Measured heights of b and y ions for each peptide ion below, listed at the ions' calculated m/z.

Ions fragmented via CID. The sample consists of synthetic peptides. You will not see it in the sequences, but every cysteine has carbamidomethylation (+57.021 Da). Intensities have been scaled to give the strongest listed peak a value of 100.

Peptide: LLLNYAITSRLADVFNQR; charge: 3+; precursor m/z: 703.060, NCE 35
'227.175','7' "b2"
'340.259','2' "b3"
'417.220','6' "y3"
'454.302','2' "b4"
'559.807','5' "y9(2+)"
'564.289','25' "y4"
'573.338','18' "b10(2+)"
'603.323','7' "y10(2+)"
'617.366','5' "b5"
'629.880','10' "b11(2+)"
'653.847','14' "y11(2+)"
'663.357','8' "y5"
'665.398','16' "b12(2+)"
'688.403','4' "b6"
'710.389','7' "y12(2+)"
'722.912','12' "b13(2+)"
'745.907','28' "y13(2+)"
'772.446','12' "b14(2+)"
'778.384','16' "y6"
'801.487','2' "b7"
'827.439','17' "y14(2+)"
'845.980','4' "b15(2+)"
'849.421','12' "y7"
'884.460','34' "y15(2+)"
'902.535','3' "b8"
'941.003','100' "y16(2+)"
'962.505','5' "y8"
'997.545','5' "y17(2+)"

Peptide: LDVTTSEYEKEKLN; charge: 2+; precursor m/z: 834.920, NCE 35
'328.187','4' "b3"
'374.240','6' "y3"
'429.234','6' "b4"
'503.282','6' "y4"
'530.282','2' "b5"
'570.283','4' "y9(2+)"
'617.314','4' "b6"
'620.806','6' "y10(2+)"
'631.377','11' "y5"
'648.304','7' "b11(2+)"
'671.330','11' "y11(2+)"
'712.351','20' "b12(2+)"
'720.864','28' "y12(2+)"
'746.357','6' "b7"
'760.420','33' "y6"
'768.893','100' "b13(2+)"
'778.378','11' "y13(2+)"
'909.420','4' "b8"
'923.483','13' "y7"
'1038.463','6' "b9"
'1052.526','9' "y8"
'1139.558','13' "y9"
'1166.558','6' "b10"
'1240.606','7' "y10"
'1295.600','20' "b11"
'1341.653','4' "y11"
'1423.695','7' "b12"

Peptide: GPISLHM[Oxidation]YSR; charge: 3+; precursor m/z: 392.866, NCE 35
'155.081','12' "b2"
'175.119','3' "y1"
'262.151','2' "y2"
'268.166','5' "b3"
'286.628','1' "y4(2+)"
'355.198','24' "b4"
'376.692','4' "b7(2+)"
'411.700','37' "y6(2+)"
'425.214','2' "y3"
'455.216','100' "y7(2+)"
'468.282','2' "b5"
'511.758','48' "y8(2+)"
'572.250','3' "y4"